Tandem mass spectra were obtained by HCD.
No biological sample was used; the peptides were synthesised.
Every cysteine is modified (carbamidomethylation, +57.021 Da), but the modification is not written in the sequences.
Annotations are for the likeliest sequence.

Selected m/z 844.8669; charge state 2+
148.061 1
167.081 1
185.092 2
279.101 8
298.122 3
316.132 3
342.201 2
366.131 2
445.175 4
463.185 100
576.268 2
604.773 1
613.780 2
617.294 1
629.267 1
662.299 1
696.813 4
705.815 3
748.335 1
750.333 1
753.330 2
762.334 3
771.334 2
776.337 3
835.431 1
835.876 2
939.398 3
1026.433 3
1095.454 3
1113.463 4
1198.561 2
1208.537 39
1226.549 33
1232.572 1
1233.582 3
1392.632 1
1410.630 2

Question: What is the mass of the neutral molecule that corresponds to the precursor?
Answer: The expression (m/z − 1.00728) × 2 evaluates to 1687.719 Da.

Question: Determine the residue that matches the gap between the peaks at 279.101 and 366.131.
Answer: Difference 87.030, in line with serine (S) (residue mass 87.032).

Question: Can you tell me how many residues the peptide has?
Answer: Number of residues: 14.

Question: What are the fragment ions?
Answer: y1 (148.061), y2 (279.101), y3 (366.131), y4 (463.185), y5 (576.268), y7 (750.333), b5 (629.267), b6 (776.337), b7 (939.398), b8 (1026.433), b9 (1113.463), b10 (1226.549), b10++ (613.780), b11++ (662.299), b12 (1410.630), b12++ (705.815), b13++ (771.334), y4-H2O (445.175), b9-H2O (1095.454), b10-H2O (1208.537), b10-H2O++ (604.773), b12-H2O (1392.632), b12-H2O++ (696.813), b13-H2O++ (762.334), PS-H2O internal (167.081), PS internal (185.092), PSM-H2O internal (298.122), PSM internal (316.132)

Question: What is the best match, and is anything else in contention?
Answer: VDNYHFYSSIPSME
Confidence in the match: very strong, 99%
Other contenders: nothing close

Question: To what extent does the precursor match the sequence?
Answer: From the calculated m/z, 844.8667, an error of +0.3 ppm follows.

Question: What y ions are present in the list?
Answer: y1, y2, y3, y4, y5 and y7.